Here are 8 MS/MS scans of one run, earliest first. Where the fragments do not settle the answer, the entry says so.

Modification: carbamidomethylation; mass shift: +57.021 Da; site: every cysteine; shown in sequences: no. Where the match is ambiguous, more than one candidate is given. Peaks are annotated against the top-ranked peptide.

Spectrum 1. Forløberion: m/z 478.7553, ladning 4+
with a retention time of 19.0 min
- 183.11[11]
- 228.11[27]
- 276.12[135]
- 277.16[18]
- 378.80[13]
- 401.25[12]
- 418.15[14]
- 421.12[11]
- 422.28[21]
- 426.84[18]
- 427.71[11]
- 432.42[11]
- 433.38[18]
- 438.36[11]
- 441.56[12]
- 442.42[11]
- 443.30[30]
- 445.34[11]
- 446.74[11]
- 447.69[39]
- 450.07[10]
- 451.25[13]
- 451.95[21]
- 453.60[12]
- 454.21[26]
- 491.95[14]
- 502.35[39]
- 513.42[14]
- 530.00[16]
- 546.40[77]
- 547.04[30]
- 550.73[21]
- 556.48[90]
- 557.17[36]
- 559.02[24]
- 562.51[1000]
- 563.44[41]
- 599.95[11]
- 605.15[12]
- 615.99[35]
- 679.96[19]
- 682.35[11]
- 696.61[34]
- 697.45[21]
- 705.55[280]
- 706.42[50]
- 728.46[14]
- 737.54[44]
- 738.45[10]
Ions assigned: 276.12 y_2, 502.35 y_9 2+, 615.99 y_11 2+, 737.54 y_13 2+, 562.51 y_15 3+, 228.11 b_2, 556.48 y_15-H2O 3+, 422.28 b_4-NH3
Assignment: VKPNN(+0.98)KNISSNRPADTR
Probability: 65%
Alternatives: VKPN(+0.98)NKNISSNRPADTR - 15%; VKPNNKN(+0.98)ISSNRPADTR - 10%

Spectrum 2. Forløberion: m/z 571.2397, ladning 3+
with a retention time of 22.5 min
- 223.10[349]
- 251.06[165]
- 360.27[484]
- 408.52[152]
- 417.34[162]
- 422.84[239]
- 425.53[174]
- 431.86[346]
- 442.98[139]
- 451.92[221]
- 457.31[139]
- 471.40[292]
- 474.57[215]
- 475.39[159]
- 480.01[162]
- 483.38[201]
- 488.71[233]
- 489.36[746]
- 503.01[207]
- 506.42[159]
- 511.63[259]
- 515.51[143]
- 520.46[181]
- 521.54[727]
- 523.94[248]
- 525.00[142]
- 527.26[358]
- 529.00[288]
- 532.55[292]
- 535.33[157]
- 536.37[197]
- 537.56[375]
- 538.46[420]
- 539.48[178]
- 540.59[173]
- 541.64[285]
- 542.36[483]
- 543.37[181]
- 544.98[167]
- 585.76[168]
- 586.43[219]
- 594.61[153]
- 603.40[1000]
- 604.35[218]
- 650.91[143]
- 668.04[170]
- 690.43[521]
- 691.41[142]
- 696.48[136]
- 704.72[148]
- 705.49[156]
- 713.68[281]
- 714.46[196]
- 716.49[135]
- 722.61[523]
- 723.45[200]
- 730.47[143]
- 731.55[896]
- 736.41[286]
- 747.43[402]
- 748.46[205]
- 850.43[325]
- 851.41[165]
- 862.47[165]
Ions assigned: 360.27 y_3, 489.36 y_4, 603.40 y_5, 690.43 y_6, 747.43 y_7, 862.47 y_8, 431.86 y_8 2+, 731.55 y_13 2+, 542.36 y_14 3+, 736.41 b_6, 850.43 b_7, 483.38 b_8 2+, 457.31 b_4-H2O, 223.10 a_2, 691.41 y_6 13C, 748.46 y_7 13C, 851.41 b_7 13C
Assignment: SYSHFNNN(+0.98)GSNENAR
Probability: 95%
Calculated mass: 1710.6982 Da; Backbone bonds with an ion: 9 of 14; Residues whose order the peaks leave open: S3-N6, N13-R15

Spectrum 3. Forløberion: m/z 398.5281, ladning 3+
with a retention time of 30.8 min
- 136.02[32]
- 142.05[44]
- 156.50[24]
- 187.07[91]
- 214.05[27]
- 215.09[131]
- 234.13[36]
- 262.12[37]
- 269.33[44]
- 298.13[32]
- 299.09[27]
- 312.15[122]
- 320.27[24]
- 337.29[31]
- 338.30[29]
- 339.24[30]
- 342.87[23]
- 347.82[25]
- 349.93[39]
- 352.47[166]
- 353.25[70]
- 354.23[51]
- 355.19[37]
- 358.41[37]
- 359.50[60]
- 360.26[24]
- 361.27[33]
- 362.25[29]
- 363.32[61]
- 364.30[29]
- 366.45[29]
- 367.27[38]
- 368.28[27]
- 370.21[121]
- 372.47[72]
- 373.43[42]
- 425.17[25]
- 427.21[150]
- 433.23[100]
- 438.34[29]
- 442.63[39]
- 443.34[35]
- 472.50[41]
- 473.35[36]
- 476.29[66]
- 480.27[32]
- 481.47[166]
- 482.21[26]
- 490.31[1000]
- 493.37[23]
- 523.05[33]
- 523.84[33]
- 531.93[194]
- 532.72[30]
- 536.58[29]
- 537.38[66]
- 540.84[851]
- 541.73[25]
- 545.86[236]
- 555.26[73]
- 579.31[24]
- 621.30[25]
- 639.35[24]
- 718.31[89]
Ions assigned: 312.15 y_2, 427.21 y_3, 555.26 y_4, 718.31 y_5, 433.23 y_6 2+, 490.31 y_7 2+, 540.84 y_8 2+, 215.09 b_2, 476.29 b_4, 639.35 b_5, 531.93 y_8-H2O 2+, 187.07 a_2, 136.02 imm. Y
Assignment: ITNFYQN(+0.98)HR
Probability: 98%
Calculated mass: 1192.5625 Da; Backbone bonds with an ion: 7 of 8; Residues whose order the peaks leave open: H8-R9

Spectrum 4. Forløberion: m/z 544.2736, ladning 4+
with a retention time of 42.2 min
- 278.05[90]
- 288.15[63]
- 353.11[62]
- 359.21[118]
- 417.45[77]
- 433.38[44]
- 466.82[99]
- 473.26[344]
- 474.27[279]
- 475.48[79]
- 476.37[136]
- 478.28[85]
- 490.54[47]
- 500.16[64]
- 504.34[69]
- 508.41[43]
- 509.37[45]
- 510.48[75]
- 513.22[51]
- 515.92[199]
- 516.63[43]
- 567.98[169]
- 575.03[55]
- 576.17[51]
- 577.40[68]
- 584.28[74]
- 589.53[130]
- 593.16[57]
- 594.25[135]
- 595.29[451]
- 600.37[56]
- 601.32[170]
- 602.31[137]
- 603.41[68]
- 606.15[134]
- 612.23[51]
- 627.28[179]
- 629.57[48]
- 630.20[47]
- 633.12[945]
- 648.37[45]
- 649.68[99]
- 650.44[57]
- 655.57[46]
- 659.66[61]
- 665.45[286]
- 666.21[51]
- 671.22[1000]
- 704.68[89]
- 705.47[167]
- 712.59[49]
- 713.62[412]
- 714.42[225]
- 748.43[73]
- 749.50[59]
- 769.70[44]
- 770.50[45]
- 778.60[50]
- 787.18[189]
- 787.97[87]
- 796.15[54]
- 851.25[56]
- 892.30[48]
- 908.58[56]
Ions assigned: 288.15 y_2, 359.21 y_3, 473.26 y_4, 601.32 y_5, 748.43 y_6, 595.29 y_15 3+, 633.12 y_16 3+, 671.22 y_17 3+, 278.05 b_2, 478.28 b_4, 593.16 b_5, 649.68 b_11 2+, 713.62 b_12 2+, 476.37 b_12 3+, 787.18 b_13 2+, 567.98 b_14 3+, 908.58 b_15 2+, 606.15 b_15 3+
Assignment: YNISDSRPHVQ(+0.98)QFQNAIR
Probability: 35%
Alternatives: YN(+0.98)ISDSRPHVQQFQNAIR - 20%; YNISDSRPHVQQ(+0.98)FQNAIR - 15%; YNISDSRPHVQQFQN(+0.98)AIR - 15%

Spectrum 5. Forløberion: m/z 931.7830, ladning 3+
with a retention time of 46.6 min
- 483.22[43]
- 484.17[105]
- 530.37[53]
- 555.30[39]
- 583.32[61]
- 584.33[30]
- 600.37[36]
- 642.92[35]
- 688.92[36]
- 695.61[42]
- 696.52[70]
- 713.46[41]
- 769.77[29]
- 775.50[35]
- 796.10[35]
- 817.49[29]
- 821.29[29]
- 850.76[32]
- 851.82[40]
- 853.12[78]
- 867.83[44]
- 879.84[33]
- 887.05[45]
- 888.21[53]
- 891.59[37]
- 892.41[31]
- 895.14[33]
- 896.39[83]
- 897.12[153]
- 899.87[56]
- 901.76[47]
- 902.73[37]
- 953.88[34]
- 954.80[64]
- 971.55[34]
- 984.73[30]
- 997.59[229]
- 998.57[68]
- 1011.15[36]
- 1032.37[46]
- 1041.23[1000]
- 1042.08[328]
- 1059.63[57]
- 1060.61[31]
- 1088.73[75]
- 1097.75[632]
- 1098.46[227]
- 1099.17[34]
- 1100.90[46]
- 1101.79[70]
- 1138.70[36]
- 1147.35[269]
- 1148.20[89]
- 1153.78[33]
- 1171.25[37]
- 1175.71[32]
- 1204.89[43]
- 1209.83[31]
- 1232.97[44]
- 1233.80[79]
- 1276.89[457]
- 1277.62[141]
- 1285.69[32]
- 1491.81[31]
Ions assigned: 775.50 y_6, 1059.63 y_9, 1491.81 y_13, 796.10 y_14 2+, 853.12 y_15 2+, 997.59 y_18 2+, 1041.23 y_19 2+, 1097.75 y_20 2+, 1147.35 y_21 2+, 1276.89 y_24 2+, 600.37 b_6, 713.46 b_7, 483.22 b_5-H2O, 484.17 b_5-NH3, 583.32 b_6-NH3, 896.39 y_16 2+ or b_18 2+, 584.33 b_6-NH3 13C, 1060.61 y_9 13C
Assignment: QISGDVISSDSNVTSEN(+0.98)GNINNMIKR
Probability: 90%
Calculated mass: 2792.3247 Da; Backbone bonds with an ion: 10 of 25; Residues whose order the peaks leave open: Q1-I2, S3-D5, S9-S11, T14-N17, G18-I20, N21-R26

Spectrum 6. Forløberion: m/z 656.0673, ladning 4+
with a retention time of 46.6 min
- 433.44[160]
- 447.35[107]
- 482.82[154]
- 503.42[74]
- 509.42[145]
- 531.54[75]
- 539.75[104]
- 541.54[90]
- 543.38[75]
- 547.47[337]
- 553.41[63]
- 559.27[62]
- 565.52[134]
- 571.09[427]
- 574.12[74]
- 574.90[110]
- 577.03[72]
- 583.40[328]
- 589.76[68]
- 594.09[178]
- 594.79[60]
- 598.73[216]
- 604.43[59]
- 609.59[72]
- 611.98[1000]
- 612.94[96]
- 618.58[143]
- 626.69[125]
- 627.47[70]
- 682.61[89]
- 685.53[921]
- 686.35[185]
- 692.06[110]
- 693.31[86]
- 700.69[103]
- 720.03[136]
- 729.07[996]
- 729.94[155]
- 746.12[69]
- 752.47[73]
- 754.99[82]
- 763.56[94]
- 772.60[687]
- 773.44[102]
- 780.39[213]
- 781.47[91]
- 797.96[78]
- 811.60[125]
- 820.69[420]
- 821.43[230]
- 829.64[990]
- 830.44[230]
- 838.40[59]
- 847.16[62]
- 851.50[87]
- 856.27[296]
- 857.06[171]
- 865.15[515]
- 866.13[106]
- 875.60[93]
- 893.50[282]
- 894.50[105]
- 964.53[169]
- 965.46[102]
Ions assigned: 611.98 y_11 2+, 685.53 y_12 2+, 772.60 y_14 2+, 829.64 y_15 2+, 865.15 y_16 2+, 693.31 b_6, 780.39 b_7, 893.50 b_8, 447.35 b_8 2+, 964.53 b_9, 482.82 b_9 2+, 539.75 b_10 2+, 700.69 b_13 2+, 583.40 b_11 2+ or y_10 2+, 729.07 y_13 2+ or b_14 2+, 781.47 b_7 13C, 894.50 b_8 13C, 965.46 b_9 13C
Assignment: VIHIN(+0.98)DSLANSSFGYSDNHISTTK
Probability: 85%
Calculated mass: 2620.2405 Da; Backbone bonds with an ion: 7 of 23; Residues whose order the peaks leave open: V1-D6, G14-K24

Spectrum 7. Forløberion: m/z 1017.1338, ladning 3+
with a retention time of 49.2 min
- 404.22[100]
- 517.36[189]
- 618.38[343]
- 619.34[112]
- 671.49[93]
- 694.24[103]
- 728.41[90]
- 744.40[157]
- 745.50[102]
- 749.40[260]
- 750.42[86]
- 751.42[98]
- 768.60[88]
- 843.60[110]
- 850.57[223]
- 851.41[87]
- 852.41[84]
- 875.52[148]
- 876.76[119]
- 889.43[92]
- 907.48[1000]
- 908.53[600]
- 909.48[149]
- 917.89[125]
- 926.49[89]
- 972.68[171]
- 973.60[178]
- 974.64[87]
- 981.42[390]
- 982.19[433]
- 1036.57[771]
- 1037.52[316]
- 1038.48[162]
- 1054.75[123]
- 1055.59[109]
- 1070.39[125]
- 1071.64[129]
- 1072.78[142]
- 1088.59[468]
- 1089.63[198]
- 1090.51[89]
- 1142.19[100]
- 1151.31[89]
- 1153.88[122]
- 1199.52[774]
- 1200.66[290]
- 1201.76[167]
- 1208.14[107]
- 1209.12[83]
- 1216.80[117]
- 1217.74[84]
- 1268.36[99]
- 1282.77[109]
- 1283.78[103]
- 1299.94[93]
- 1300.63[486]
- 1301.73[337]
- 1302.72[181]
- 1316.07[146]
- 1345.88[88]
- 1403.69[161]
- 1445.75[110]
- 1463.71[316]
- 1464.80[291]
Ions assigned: 404.22 y_3, 517.36 y_4, 618.38 y_5, 749.40 y_6, 850.57 y_7, 907.48 y_8, 1036.57 y_9, 1199.52 y_10, 1300.63 y_11, 1463.71 y_12, 981.42 y_17 2+, 1153.88 y_20 2+, 744.40 b_7, 1088.59 b_10, 875.52 b_16 2+, 1151.31 b_21 2+, 1216.80 b_22 2+, 889.43 y_8-H2O, 972.68 y_17-H2O 2+, 728.41 b_14-H2O 2+, 1142.19 b_21-H2O 2+, 619.34 y_5 13C, 750.42 y_6 13C, 851.41 y_7 13C, 908.53 y_8 13C, 1037.52 y_9 13C, 1089.63 b_10 13C, 1200.66 y_10 13C, 1301.73 y_11 13C, 1464.80 y_12 13C
Assignment: NMN(+0.98)GKVVSEQPNSSLYTYEGTMTLNDR
Probability: 60%
Alternatives: N(+0.98)MNGKVVSEQPNSSLYTYEGTMTLNDR - 30%

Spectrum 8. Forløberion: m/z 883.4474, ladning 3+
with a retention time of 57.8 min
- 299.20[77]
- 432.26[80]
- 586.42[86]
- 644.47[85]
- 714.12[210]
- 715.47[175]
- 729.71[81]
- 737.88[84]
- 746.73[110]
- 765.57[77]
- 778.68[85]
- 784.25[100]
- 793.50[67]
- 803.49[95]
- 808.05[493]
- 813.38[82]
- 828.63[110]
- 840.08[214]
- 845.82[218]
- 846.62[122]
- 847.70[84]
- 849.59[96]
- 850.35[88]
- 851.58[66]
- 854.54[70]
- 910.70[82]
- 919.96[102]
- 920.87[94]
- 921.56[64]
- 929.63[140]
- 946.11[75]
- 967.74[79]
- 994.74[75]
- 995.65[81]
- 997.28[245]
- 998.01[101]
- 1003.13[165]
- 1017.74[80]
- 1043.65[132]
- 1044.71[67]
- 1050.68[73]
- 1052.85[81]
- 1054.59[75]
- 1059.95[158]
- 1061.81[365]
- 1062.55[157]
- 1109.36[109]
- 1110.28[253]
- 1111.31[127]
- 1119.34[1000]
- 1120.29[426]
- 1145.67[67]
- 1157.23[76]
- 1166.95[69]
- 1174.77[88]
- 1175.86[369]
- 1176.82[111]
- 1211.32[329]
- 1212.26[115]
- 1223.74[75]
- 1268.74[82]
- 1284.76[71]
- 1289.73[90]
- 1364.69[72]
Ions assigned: 432.26 y_4, 644.47 y_6, 715.47 y_7, 828.63 y_8, 929.63 y_9, 1043.65 y_10, 1174.77 y_11, 1289.73 y_12, 714.12 y_13 2+, 997.28 y_18 2+, 1061.81 y_19 2+, 1119.34 y_20 2+, 746.73 y_20 3+, 1175.86 y_21 2+, 784.25 y_21 3+, 1211.32 y_22 2+, 299.20 b_3, 793.50 b_7, 921.56 b_8, 737.88 b_13 2+, 803.49 b_14 2+, 967.74 b_17 2+, 1003.13 b_18 2+, 1059.95 b_19 2+, 1109.36 b_20 2+, 1110.28 y_20-H2O 2+, 1050.68 b_19-H2O 2+, 808.05 y_15 2+ or y_22 3+, 1044.71 y_10 13C
Assignment: INALN(+0.98)EHQLSTHDMNTLALVIDGK
Probability: 80%
Alternatives: INALNEHQ(+0.98)LSTHDMNTLALVIDGK - 10%

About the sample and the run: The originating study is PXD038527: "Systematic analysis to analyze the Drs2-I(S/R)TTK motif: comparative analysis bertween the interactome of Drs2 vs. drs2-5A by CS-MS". The sample material stems from Saccharomyces cerevisiae. The study examines which proteins bind the ISTTK motif in the N-terminal tail of the yeast flippase Drs2. GFP pull-downs after in vivo DSSO crosslinking compare the interactome of Drs2-GFP with that of the drs2-5A-GFP mutant (ISTTK replaced by AAAAA). Sample conditions: material: cells; treatment: DSSO crosslinking 2.5 mM; extract: GFP-Trap pull-down. The enzyme used for digestion was trypsin. Fragment spectra were generated by CID and measured on LTQ Orbitrap Velos. Fragment masses are of low resolution, good to about 0.5 m/z.